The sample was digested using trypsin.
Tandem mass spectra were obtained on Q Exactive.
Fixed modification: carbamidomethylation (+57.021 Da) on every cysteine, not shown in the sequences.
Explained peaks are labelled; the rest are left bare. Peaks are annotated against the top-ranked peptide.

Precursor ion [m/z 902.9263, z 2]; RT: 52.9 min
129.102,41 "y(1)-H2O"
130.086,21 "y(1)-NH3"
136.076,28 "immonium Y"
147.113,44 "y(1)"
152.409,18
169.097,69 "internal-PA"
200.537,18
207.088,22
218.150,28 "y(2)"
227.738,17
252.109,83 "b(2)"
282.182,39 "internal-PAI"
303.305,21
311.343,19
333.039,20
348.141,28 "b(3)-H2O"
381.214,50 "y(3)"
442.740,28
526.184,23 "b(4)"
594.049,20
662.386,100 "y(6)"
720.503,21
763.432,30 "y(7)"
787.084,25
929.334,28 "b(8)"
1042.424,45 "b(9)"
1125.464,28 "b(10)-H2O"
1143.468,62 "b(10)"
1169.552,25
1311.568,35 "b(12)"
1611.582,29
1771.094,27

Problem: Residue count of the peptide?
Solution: Residues: 16.

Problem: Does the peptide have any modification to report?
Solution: No.

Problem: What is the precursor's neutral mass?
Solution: 1803.838 Da, where the mass equals 2 times (m/z − 1.00728).

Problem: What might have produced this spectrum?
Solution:
- HNNCMASNLTPAIYAK, probability 0.99